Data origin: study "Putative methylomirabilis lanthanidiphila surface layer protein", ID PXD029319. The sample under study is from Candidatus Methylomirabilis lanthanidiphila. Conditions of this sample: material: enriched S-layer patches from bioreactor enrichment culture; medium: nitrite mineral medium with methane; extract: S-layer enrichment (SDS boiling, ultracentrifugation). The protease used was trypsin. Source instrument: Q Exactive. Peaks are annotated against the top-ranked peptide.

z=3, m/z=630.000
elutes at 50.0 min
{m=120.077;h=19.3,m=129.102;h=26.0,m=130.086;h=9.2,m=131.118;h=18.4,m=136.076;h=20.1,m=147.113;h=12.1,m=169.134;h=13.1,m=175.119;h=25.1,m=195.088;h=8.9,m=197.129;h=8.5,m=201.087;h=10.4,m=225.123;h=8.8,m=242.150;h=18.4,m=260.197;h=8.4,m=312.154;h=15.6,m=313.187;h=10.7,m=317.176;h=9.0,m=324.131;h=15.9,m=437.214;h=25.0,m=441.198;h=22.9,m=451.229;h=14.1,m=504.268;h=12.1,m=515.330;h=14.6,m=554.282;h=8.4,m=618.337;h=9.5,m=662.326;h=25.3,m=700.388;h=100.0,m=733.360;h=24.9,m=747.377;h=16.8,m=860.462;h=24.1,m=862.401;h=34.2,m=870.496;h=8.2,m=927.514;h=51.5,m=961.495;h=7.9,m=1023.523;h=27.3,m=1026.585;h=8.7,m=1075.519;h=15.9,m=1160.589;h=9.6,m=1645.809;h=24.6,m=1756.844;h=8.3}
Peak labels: y1-H2O 129.10, y1-NH3 130.09, y1 147.11, int PV-CO 169.13, b2 195.09, int PV 197.13, int AE 201.09, y2 260.20, int PVD 312.15, b3 324.13, b4 437.21, int PVDE 441.20, y4 504.27, int PVDEL 554.28, b6 662.33, y6 700.39, b7 733.36, b8 862.40, y8 870.50, y9 927.51, y10 1026.59, b11 1075.52
Ranking:
#1 GHELPQAEVGGIPVDELK (0.99)
Modified residues: none; Share of listed intensity explained: 62%; Cleavages seen: 13 of 17; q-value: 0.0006; Protein match: Tungsten-containing formylmethanofuran dehydrogenase 2 subunit B (MELA_02744, A0A564ZNV5); Residues: 228-245; Species: Candidatus Methylomirabilis; Order not fixed by the main ion series: G1-H2, P5-Q6, P13-V14, D15-E16